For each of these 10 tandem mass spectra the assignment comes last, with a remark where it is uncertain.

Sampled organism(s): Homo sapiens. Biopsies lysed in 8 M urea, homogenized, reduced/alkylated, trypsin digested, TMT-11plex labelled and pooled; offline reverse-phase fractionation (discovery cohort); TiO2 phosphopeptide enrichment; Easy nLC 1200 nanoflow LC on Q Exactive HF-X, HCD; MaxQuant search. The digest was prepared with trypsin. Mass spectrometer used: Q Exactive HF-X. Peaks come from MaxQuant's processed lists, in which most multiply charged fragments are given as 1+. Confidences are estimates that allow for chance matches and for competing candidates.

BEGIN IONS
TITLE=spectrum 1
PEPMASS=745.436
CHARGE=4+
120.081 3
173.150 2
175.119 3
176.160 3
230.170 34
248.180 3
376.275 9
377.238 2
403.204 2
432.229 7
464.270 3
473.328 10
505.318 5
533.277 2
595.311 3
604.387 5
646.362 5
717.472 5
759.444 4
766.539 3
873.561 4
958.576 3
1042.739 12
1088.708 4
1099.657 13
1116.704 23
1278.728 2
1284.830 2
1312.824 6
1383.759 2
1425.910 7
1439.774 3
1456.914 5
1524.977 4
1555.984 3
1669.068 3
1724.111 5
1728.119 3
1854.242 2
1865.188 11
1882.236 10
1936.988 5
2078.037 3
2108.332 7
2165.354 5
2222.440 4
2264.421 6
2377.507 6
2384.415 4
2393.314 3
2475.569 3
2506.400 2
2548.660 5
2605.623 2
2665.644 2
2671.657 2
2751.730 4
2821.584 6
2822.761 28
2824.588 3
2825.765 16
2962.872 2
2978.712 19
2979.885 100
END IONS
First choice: [+229.1629]-FSMPGFK[+229.1629]GEGPEVDVK[+229.1629]LPK[+229.1629] (confidence 90%)
Calculated monoisotopic mass: 2977.7122 Da | Measured neutral mass: 2977.715 Da | Residues the ladder does not order: P4-E9, G10-D14, V15-K16
Fragment annotation: {"Imm-F": 120.081, "tag ion": 230.170, "y1": 376.275, "b1": 377.238, "b2": 464.270, "y2": 473.328, "b3": 595.311, "y5": 1042.739, "b9": 1439.774, "b14": 1936.988, "y16": 2384.415, "b16": 2393.314, "b17": 2506.400, "precursor": 2978.712}

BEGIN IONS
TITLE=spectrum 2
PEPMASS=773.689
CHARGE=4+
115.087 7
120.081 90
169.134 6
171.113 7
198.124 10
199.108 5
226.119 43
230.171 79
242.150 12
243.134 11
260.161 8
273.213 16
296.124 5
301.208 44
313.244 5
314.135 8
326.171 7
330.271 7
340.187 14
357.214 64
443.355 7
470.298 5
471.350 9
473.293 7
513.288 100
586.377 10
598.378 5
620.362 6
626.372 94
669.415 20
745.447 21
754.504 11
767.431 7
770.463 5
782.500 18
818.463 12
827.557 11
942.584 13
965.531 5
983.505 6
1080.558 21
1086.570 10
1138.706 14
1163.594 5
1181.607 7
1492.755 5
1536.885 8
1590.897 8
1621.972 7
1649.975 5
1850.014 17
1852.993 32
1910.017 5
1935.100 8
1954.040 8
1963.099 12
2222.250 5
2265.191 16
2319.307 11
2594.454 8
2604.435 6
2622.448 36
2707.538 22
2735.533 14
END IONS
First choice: [+229.1629]-APDLFPTDFK[+229.1629]FDTPVDK[+229.1629]LPQL (confidence 99%)
Calculated monoisotopic mass: 3090.7250 Da | Measured neutral mass: 3090.727 Da | Residues the ladder does not order: P2-D3, T7-D8, F9-K10, F11-D12, P14-V15, Q20-L21
Fragment annotation: {"Imm-F": 120.081, "PT-CO internal": 171.113, "PQ-CO internal": 198.124, "PT internal": 199.108, "PQ internal": 226.119, "tag ion": 230.171, "y2-H2O": 242.150, "y2-NH3": 243.134, "y2": 260.161, "a1": 273.213, "PTD-H2O internal": 296.124, "b1": 301.208, "PTD internal": 314.135, "PDL internal": 326.171, "y3-NH3": 340.187, "y3": 357.214, "K[+229.1629]L-CO internal": 443.355, "y4": 470.298, "K[+229.1629]L internal": 471.350, "DK[+229.1629] internal": 473.293, "b3": 513.288, "DK[+229.1629]L internal": 586.377, "a4": 598.378, "DFK[+229.1629] internal": 620.362, "b4": 626.372, "PVDK[+229.1629] internal": 669.415, "DFK[+229.1629]F internal": 767.431, "PVDK[+229.1629]L internal": 782.500, "PTDFK[+229.1629] internal": 818.463, "y5": 827.557, "y6": 942.584, "PTDFK[+229.1629]F internal": 965.531, "b8": 1086.570, "y8": 1138.706, "b10": 1590.897, "b12": 1852.993, "b13": 1954.040, "y15": 2222.250, "b16": 2265.191, "y16": 2319.307, "a17": 2594.454, "b17-H2O": 2604.435, "b17": 2622.448, "a18": 2707.538, "b18": 2735.533}

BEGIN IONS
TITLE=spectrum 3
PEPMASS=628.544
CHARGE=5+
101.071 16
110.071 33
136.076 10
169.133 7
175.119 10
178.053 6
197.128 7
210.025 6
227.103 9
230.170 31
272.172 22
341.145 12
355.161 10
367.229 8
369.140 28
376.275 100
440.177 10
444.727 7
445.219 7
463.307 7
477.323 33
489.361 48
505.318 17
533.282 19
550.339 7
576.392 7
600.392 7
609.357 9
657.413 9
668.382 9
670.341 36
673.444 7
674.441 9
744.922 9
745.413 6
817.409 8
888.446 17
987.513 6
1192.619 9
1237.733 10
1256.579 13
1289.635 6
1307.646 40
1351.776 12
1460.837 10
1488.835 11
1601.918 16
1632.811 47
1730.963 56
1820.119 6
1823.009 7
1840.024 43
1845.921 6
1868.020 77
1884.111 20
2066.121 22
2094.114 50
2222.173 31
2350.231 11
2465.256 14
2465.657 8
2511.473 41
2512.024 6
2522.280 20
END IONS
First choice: [+229.1629]-HLEQQEK[+229.1629]HLEHPEQQDGQLK[+229.1629] (confidence 99%)
Calculated monoisotopic mass: 3137.6826 Da | Measured neutral mass: 3137.684 Da | Residues the ladder does not order: L2-E3, Q4-K7, P12-E13
Fragment annotation: {"Imm-Q": 101.071, "Imm-H": 110.071, "PE internal": 227.103, "tag ion": 230.170, "PEQ internal": 355.161, "b1": 367.229, "y1": 376.275, "y2": 489.361, "y3-NH3": 600.392, "b3": 609.357, "y4-NH3": 657.413, "y4": 674.441, "b8²⁺": 744.922, "b7": 1351.776, "a8": 1460.837, "b8": 1488.835, "b9": 1601.918, "b10": 1730.963, "a11": 1840.024, "b11": 1868.020, "a13": 2066.121, "b13": 2094.114, "b14": 2222.173, "b15": 2350.231, "b16": 2465.256, "b17": 2522.280}

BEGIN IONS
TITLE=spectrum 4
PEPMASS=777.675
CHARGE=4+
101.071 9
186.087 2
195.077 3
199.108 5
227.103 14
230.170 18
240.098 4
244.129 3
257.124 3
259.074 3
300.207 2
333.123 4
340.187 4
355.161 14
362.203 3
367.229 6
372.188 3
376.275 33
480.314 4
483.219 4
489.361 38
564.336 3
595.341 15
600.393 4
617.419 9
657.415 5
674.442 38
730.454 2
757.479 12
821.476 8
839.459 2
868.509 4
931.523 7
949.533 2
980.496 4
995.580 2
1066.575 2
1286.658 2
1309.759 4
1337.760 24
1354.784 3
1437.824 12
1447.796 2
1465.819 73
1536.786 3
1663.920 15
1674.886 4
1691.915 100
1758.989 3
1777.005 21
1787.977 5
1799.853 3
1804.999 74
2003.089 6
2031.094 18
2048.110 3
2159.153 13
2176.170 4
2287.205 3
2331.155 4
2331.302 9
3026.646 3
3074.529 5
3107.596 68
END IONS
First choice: [+229.1629]-HLDQQEK[+229.1629]QPELPEQQM[+15.9949]GQLK[+229.1629] (confidence 99%)
Calculated monoisotopic mass: 3106.6690 Da | Measured neutral mass: 3106.671 Da | Residues the ladder does not order: Q5-E6, P9-E10, P12-E13
Fragment annotation: {"Imm-Q": 101.071, "GQ internal": 186.087, "PE-CO internal": 199.108, "PE internal": 227.103, "tag ion": 230.170, "QQ internal": 257.124, "QM[+15.9949]G internal": 333.123, "PEL internal": 340.187, "QPE internal": 355.161, "b4²⁺": 362.203, "b1": 367.229, "y1": 376.275, "b2": 480.314, "PEQQ internal": 483.219, "y2": 489.361, "b3": 595.341, "y3-NH3": 600.393, "y3": 617.419, "y4-NH3": 657.415, "y4": 674.442, "y5-CH4SO": 757.479, "y5": 821.476, "y6": 949.533, "b6": 980.496, "y9-NH3": 1286.658, "a7": 1309.759, "b7": 1337.760, "a8": 1437.824, "b8-H2O": 1447.796, "b8": 1465.819, "a10": 1663.920, "b10-NH3": 1674.886, "b10": 1691.915, "a11": 1777.005, "b11-NH3": 1787.977, "b11": 1804.999, "a13": 2003.089, "b13": 2031.094, "b14": 2159.153, "b15": 2287.205}

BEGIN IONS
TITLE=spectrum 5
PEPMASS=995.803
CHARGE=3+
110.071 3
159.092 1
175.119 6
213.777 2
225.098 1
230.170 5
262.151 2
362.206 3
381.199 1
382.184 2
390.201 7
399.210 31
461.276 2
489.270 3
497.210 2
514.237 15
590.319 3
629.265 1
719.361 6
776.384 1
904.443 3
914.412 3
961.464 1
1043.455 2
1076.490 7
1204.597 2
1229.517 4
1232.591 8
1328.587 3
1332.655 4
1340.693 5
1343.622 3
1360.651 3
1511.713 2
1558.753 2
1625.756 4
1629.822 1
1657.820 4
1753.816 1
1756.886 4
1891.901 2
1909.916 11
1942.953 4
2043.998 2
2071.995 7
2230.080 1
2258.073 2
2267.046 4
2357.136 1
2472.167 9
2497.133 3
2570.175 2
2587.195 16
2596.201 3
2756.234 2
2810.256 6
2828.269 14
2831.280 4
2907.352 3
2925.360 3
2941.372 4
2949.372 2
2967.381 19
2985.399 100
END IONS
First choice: [+229.1629]-C[+57.0215]VTEGQGDRQPTVVGEEWVDDHSR (confidence 99%)
Calculated monoisotopic mass: 2984.3886 Da | Measured neutral mass: 2984.387 Da | Residues the ladder does not order: P11-T12, G15-E16
Fragment annotation: {"Imm-H": 110.071, "Imm-W": 159.092, "y1": 175.119, "HS internal": 225.098, "tag ion": 230.170, "y2": 262.151, "a1": 362.206, "y3-H2O": 381.199, "y3-NH3": 382.184, "b1": 390.201, "y3": 399.210, "a2": 461.276, "b2": 489.270, "y4-NH3": 497.210, "y4": 514.237, "b3": 590.319, "y5": 629.265, "b4": 719.361, "b5": 776.384, "b6": 904.443, "y7": 914.412, "b7": 961.464, "y8": 1043.455, "b8": 1076.490, "a9": 1204.597, "y10": 1229.517, "b9": 1232.591, "y11": 1328.587, "a10": 1332.655, "b10-NH3": 1343.622, "b10": 1360.651, "b12": 1558.753, "y14": 1625.756, "a13": 1629.822, "b13": 1657.820, "y15": 1753.816, "b14": 1756.886, "y16-H2O": 1891.901, "y16": 1909.916, "b16": 1942.953, "a17": 2043.998, "b17": 2071.995, "a18": 2230.080, "b18": 2258.073, "y20": 2267.046, "b19": 2357.136, "b20": 2472.167, "y22": 2497.133, "b21-NH3": 2570.175, "b21": 2587.195, "y23": 2596.201, "precursor": 2985.399}

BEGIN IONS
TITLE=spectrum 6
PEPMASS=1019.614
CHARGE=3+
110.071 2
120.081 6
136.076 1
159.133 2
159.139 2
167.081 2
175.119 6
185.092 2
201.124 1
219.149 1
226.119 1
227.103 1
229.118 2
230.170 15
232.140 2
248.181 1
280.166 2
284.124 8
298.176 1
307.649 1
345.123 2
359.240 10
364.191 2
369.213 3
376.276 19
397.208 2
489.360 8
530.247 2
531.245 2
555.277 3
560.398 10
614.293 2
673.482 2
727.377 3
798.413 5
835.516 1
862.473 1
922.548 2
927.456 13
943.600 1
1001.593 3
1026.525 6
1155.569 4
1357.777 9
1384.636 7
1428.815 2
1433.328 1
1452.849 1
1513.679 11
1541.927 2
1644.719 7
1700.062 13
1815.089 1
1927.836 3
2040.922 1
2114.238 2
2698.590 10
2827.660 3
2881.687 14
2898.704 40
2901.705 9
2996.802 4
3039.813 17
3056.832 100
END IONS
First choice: [+229.1629]-NK[+229.1629]LEGLEDALQK[+229.1629]AK[+229.1629]QDLAR (confidence 90%)
Calculated monoisotopic mass: 3055.8165 Da | Measured neutral mass: 3055.820 Da | Residues the ladder does not order: N1-E4, G5-E7, L10-D16, L17-A18
Fragment annotation: {"y1": 175.119, "tag ion": 230.170, "y3": 359.240, "a2": 673.482, "b4": 943.600, "b8": 1357.777, "b9": 1428.815, "y11": 1700.062, "y12": 1815.089, "y15": 2114.238, "b16": 2698.590, "precursor": 3056.832}

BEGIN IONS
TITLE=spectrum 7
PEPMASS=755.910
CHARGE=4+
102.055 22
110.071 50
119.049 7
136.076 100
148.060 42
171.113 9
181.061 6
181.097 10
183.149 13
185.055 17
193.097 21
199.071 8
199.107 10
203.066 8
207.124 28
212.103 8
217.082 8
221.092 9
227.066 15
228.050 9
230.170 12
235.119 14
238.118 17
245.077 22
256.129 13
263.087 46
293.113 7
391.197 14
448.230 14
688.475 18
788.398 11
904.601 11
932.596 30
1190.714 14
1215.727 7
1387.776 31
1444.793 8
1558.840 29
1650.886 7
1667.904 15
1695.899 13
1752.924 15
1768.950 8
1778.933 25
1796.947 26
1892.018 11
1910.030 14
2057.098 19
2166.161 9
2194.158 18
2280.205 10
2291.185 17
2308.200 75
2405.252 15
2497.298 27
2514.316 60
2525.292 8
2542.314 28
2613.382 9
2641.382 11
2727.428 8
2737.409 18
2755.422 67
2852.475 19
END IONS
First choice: [+229.1629]-GIDASDYQTVQIFYPSK[+229.1629]DGTK[+229.1629] (confidence 60%)
Measured neutral mass: 3019.611 Da
Fragment annotation: {"Imm-Y": 136.076, "tag ion": 230.170, "b6": 788.398, "y7": 1190.714}

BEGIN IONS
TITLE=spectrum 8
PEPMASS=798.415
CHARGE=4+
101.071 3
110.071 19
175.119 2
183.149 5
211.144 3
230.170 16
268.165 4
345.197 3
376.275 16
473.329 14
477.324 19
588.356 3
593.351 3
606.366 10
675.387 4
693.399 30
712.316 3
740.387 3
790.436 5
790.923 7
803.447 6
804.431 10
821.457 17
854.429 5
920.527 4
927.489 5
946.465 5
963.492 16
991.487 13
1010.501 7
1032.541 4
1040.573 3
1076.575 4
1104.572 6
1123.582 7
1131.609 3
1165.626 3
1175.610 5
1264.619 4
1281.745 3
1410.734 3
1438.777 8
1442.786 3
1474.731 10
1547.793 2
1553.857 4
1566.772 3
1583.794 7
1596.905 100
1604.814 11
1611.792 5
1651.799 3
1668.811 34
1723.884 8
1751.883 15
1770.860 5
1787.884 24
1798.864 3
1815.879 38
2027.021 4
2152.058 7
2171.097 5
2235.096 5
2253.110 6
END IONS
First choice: [+229.1629]-SYLM[+15.9949]NHLAGQNHGFPLGSTVQSETK[+229.1629] (confidence 99%)
Calculated monoisotopic mass: 3189.6283 Da | Measured neutral mass: 3189.631 Da | Residues the ladder does not order: S1-L3, G9-N11, P15-L16, G17-T19
Fragment annotation: {"Imm-Q": 101.071, "Imm-H": 110.071, "PL-CO internal": 183.149, "PL internal": 211.144, "tag ion": 230.170, "PLG internal": 268.165, "y1": 376.275, "y2": 477.324, "y3-H2O": 588.356, "b3": 593.351, "y3": 606.366, "y4-H2O": 675.387, "y4": 693.399, "b4": 740.387, "y13²⁺": 790.436, "y5-H2O": 803.447, "y5-NH3": 804.431, "y5": 821.457, "b5": 854.429, "y6": 920.527, "b6-CH4SO": 927.489, "a6": 963.492, "b6": 991.487, "b7-CH4SO": 1040.573, "a7": 1076.575, "b7": 1104.572, "y9": 1165.626, "b8": 1175.610, "b11-CH4SO": 1410.734, "b11": 1474.731, "b12-CH4SO": 1547.793, "a12": 1583.794, "b13-CH4SO": 1604.814, "b12": 1611.792, "b13-NH3": 1651.799, "b13": 1668.811, "b14-CH4SO": 1751.883, "a14": 1787.884, "b14-NH3": 1798.864, "b14": 1815.879, "b18-H2O": 2152.058, "b19-H2O": 2253.110}

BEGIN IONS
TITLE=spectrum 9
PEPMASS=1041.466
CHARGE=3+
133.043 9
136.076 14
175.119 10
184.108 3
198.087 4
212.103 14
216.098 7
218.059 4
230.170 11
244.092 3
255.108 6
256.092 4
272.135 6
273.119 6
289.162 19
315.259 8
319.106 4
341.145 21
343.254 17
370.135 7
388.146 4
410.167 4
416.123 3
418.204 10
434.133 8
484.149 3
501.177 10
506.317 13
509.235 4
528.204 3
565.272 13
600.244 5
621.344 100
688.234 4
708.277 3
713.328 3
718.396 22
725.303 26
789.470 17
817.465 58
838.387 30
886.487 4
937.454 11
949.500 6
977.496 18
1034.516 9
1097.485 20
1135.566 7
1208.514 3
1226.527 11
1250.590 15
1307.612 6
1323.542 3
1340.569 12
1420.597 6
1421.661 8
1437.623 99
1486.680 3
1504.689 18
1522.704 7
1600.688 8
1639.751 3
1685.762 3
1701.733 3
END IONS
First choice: [+229.1629]-IYDPVC[+57.0215]GTDGNTYPNEC[+57.0215]VLC[+57.0215]FENR (confidence 99%)
Calculated monoisotopic mass: 3121.3782 Da | Measured neutral mass: 3121.376 Da | Residues the ladder does not order: none
Fragment annotation: {"Imm-C(cam)": 133.043, "Imm-Y": 136.076, "y1": 175.119, "PN-CO internal": 184.108, "NT-H2O internal": 198.087, "PN internal": 212.103, "NT internal": 216.098, "C[+57.0215]G internal": 218.059, "tag ion": 230.170, "NE internal": 244.092, "GNT-H2O internal": 255.108, "y2-NH3": 272.135, "GNT internal": 273.119, "y2": 289.162, "a1": 315.259, "C[+57.0215]GT internal": 319.106, "PNE internal": 341.145, "b1": 343.254, "TDGN internal": 388.146, "y3": 418.204, "C[+57.0215]GTD internal": 434.133, "PNEC[+57.0215] internal": 501.177, "b2": 506.317, "y4": 565.272, "PNEC[+57.0215]V internal": 600.244, "b3": 621.344, "y5-NH3": 708.277, "PNEC[+57.0215]VL internal": 713.328, "b4": 718.396, "y5": 725.303, "a5": 789.470, "b5": 817.465, "y6": 838.387, "y7": 937.454, "a6": 949.500, "b6": 977.496, "b7": 1034.516, "y8": 1097.485, "b8": 1135.566, "y9-H2O": 1208.514, "y9": 1226.527, "b9": 1250.590, "b10": 1307.612, "y10-NH3": 1323.542, "y10": 1340.569, "y11-NH3": 1420.597, "b11": 1421.661, "y11": 1437.623, "b12-H2O": 1504.689, "b12": 1522.704, "y12": 1600.688, "b13": 1685.762, "y13": 1701.733}

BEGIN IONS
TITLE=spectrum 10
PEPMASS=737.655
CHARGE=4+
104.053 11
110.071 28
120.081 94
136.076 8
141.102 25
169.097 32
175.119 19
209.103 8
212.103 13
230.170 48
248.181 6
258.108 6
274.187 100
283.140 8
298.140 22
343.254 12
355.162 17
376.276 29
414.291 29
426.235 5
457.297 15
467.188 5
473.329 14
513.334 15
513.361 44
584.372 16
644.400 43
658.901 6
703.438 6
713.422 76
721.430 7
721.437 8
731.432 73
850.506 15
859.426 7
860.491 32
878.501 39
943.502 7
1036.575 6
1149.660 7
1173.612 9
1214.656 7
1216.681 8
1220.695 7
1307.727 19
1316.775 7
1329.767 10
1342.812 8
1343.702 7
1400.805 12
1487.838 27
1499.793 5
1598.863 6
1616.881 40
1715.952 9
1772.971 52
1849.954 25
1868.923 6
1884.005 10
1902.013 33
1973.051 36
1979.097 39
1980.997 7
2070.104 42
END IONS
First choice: [+229.1629]-IAVMSFPAEGVESALK[+229.1629]NNIEDVR (confidence 99%)
Calculated monoisotopic mass: 2946.5890 Da | Measured neutral mass: 2946.591 Da | Residues the ladder does not order: N17-D21
Fragment annotation: {"Imm-M": 104.053, "Imm-F": 120.081, "PA-CO internal": 141.102, "PA internal": 169.097, "y1": 175.119, "tag ion": 230.170, "AEG internal": 258.108, "y2": 274.187, "PAE internal": 298.140, "b1": 343.254, "PAEG internal": 355.162, "b2": 414.291, "b3": 513.361, "b4": 644.400, "a5": 703.438, "b5-H2O": 713.422, "b5": 731.432, "a6": 850.506, "y7": 859.426, "b6-H2O": 860.491, "b6": 878.501, "b16-NH3²⁺": 1036.575, "y8": 1216.681, "y9": 1329.767, "y10": 1400.805, "y11": 1487.838, "y12-H2O": 1598.863, "y12": 1616.881, "y13": 1715.952, "y14": 1772.971, "y15-H2O": 1884.005, "y15": 1902.013, "y16": 1973.051, "y17": 2070.104}